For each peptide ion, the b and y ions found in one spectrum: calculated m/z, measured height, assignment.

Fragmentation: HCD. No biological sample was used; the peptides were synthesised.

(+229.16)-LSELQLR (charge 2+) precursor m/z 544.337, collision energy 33
175.1190 100 y1+
288.2030 9 y2+
343.2543 36 b1+
416.2616 3 y3+
430.2863 11 b2+
529.3456 49 y4+
559.3289 77 b3+
658.3882 4 y5+
672.4130 42 b4+
745.4203 34 y6+
800.4716 57 b5+
913.5556 21 b6+

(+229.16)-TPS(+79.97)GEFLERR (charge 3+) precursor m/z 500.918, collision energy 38
166.1137 100 y2++
175.1190 59 y1+
230.6350 4 y3++
331.2201 53 y2+
360.7112 69 y5++
425.2325 6 y6++
453.7432 10 y7++
460.2627 10 y3+
573.3467 6 y4+
720.4152 2 y5+

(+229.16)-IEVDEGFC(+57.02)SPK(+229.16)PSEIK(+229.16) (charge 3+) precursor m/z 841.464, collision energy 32
343.2543 41 b1+
376.2757 43 y1+
401.7472 2 y5++
472.2969 46 b2+
489.3598 27 y2+
571.3653 20 b3+
580.3762 3 y6++
618.4024 7 y3+
628.9026 90 y7++
672.4186 33 y8++
686.3922 55 b4+
705.4344 7 y4+
752.4339 19 y9++
802.4872 100 y5+
815.4348 20 b5+
825.9681 6 y10++
854.4788 21 y11++
860.9526 62 b11++
872.4563 15 b6+
919.0001 31 y12++
952.9951 3 b13++
976.5136 12 y13++
1017.5164 13 b14++
1019.5247 11 b7+
1026.0479 12 y14++
1074.0583 7 b15++
1090.5691 19 y15++
1159.7451 2 y6+
1179.5553 8 b8+
1256.7979 9 y7+
1266.5874 10 b9+
1343.8298 4 y8+
1720.8981 1 b11+

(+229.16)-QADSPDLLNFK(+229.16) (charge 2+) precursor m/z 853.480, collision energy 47
358.2288 78 b1+
376.2757 32 y1+
429.2659 25 b2+
523.3442 17 y2+
544.2928 100 b3+
631.3249 20 b4+
637.3871 12 y3+
728.3776 2 b5+
750.4711 4 y4+
843.4046 41 b6+
863.5552 2 y5+
956.4886 5 b7+

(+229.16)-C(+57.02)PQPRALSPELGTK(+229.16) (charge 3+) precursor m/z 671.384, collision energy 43
376.2757 70 y1+
390.2009 100 b1+
434.7367 20 b5++
437.2658 4 y6++
470.2552 6 b6++
477.3234 22 y2+
487.2536 9 b2+
526.7972 4 b7++
534.3448 54 y3+
570.3133 9 b8++
615.3122 81 b3+
647.4290 39 y4+
683.3610 21 b10++
699.4193 6 y11++
739.9030 5 b11++
768.4137 6 b12++
776.4716 11 y5+
811.9750 25 y13++
873.5243 28 y6+
960.5563 8 y7+

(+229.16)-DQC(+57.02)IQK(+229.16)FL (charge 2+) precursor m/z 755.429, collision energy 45
279.1703 1 y2+
345.1971 100 b1+
473.2557 40 b2+
616.3471 5 b6++
633.2864 63 b3+
636.4282 14 y3+
746.3704 18 b4+
764.4868 9 y4+
874.4290 20 b5+
877.5709 3 y5+
1037.6016 2 y6+
1165.6600 2 y7+

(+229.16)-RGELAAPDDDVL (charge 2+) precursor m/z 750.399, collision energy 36
132.1019 2 y1+
231.1703 7 y2+
386.2713 4 b1+
414.2505 19 b6++
462.7769 2 b7++
520.2903 25 b8++
572.3354 5 b3+
577.8038 25 b9++
635.3173 100 b10++
673.3039 3 y6+
684.8515 4 b11++
685.4194 5 b4+
756.4565 12 b5+
827.4937 23 b6+
1039.5734 4 b8+
1154.6003 4 b9+
1269.6273 15 b10+

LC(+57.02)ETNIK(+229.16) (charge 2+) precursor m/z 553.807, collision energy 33
274.1220 41 b2+
376.2757 100 y1+
403.1646 7 b3+
489.3598 29 y2+
603.4027 36 y3+
704.4504 48 y4+
833.4930 45 y5+

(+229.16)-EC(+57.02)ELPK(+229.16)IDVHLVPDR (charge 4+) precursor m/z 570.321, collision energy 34
175.1190 21 y1+
359.2128 3 b1+
368.7086 35 y6++
387.1987 27 y3+
418.2429 36 y7++
486.2671 31 y4+
506.6382 2 y11+++
519.2435 3 b2+
544.3329 1 y12+++
560.6445 28 b10+++
598.3392 9 b11+++
599.3511 47 y5+
608.3440 9 b6++
631.3621 3 b12+++
648.2861 14 b3+
664.8860 3 b7++
702.0553 2 b14+++
722.3995 100 b8++
736.4100 6 y6+
759.4537 6 y11++
761.3701 6 b4+
771.9337 32 b9++
835.4785 1 y7+
840.4632 3 b10++
950.5054 1 y8+

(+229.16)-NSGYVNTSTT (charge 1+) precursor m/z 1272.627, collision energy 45
344.2131 75 b1+
431.2452 67 b2+
488.2666 100 b3+
651.3300 28 b4+
750.3984 4 b5+
864.4413 3 b6+

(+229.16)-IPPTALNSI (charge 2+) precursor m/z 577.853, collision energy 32
132.1019 7 y1+
219.1339 20 y2+
333.1768 5 y3+
343.2543 40 b1+
440.3070 3 b2+
446.2609 4 y4+
638.4075 20 b4+
709.4446 100 b5+
812.4512 3 y8+
822.5287 37 b6+
936.5716 13 b7+

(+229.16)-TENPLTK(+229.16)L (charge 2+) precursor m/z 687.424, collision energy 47
132.1019 1 y1+
331.2179 68 b1+
460.2605 97 b2+
489.3598 35 y2+
574.3034 100 b3+
590.4075 42 y3+
671.3562 31 b4+
703.4915 8 y4+
784.4402 19 b5+
800.5443 34 y5+
885.4879 6 b6+
914.5872 5 y6+
1043.6299 3 y7+

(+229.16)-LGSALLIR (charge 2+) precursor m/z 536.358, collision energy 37
175.1190 86 y1+
288.2030 5 y2+
343.2543 18 b1+
400.2757 4 b2+
401.2871 4 y3+
487.3078 9 b3+
514.3712 4 y4+
558.3448 47 b4+
585.4083 5 y5+
671.4290 100 b5+
672.4403 27 y6+
729.4617 43 y7+
784.5130 79 b6+
897.5970 19 b7+

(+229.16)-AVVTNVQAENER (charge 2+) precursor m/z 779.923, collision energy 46
175.1190 53 y1+
301.2073 100 b1+
304.1616 8 y2+
400.2757 67 b2+
418.2045 20 y3+
423.2092 1 y7++
499.3441 39 b3+
547.2471 4 y4+
600.3918 21 b4+
618.2842 7 y5+
714.4348 37 b5+
746.3428 4 y6+
813.5032 8 b6+
845.4112 4 y7+
941.5618 2 b7+
959.4541 3 y8+
1060.5018 4 y9+
1159.5702 3 y10+
1258.6385 2 y11+